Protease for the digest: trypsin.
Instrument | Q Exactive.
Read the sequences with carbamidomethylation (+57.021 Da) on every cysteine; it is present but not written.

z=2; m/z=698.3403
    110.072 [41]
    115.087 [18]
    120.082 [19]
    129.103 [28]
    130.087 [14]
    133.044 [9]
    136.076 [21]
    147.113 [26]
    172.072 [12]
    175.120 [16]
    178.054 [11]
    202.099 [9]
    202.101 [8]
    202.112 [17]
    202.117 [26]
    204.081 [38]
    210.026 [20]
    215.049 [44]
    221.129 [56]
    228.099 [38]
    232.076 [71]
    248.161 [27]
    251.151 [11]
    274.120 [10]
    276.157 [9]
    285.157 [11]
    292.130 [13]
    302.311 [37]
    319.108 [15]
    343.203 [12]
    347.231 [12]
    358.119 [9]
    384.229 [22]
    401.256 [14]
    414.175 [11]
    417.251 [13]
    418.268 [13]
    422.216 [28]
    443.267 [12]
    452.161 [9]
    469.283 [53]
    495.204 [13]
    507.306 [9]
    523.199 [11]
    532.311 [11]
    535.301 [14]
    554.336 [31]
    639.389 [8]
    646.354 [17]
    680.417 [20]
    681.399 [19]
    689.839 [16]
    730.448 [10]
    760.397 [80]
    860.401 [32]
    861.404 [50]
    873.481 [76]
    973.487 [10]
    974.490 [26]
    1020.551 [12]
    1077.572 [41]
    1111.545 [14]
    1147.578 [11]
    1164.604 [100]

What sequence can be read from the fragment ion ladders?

The 2+ precursor ion, m/z 698.3403, has neutral mass 1394.666 Da.

y series, C-terminal end first, starting from the mass of water plus a proton (19.018):
y1 147.113: +128.095 = K
y2 248.161: +101.048 = T
y3 347.231: +99.070 = V
y4 418.268: +71.037 = A
y5 532.311: +114.043 = N
y6 646.354: +114.043 = N
y7 760.397: +114.043 = N
y8 873.481: +113.084 = L/I
y9 1020.551: +147.070 = F
y10 1077.572: +57.021 = G
y11 1164.604: +87.032 = S
Mass difference, last y ion to MH+: 231.07 = a gap, perhaps A + C(+57.02)

Take a proton (1.007) as the start and read the b series from the N-terminus:
b2 232.076: +231.069 = a gap, perhaps A + C(+57.02)
b3 319.108: +87.032 = S
b5 523.199: +204.091 = a gap, perhaps F + G

Reading, N- to C-terminus: (231.069 Da)SGFLNNNAVTK (unresolved stretches are given as masses). Mass does not tell L from I, so L stands for either.

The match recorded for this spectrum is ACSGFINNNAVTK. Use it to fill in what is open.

- AC(+57.02): calculated 231.068, observed 231.069
The whole peptide comes to 1394.661 Da, against 1394.666 measured.

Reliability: 99%
Matched peaks: y11 = 1164.60, y7 = 760.40, y8 = 873.48, b2 = 232.08, y10 = 1077.57, a2 = 204.08, y1-18 = 129.10, y2 = 248.16, y1 = 147.11, F immonium = 120.08, y6 = 646.35, b3 = 319.11, y1-17 = 130.09, internal SGF = 292.13, a5 = 495.20, y4 = 418.27, y9 = 1020.55, y3 = 347.23, b5 = 523.20, internal NAV = 285.16, y11-17 = 1147.58, internal NNNA = 414.18, y5 = 532.31, internal SGF-18 = 274.12, C(cam) immonium = 133.04, internal CSGF = 452.16, b4-18 = 358.12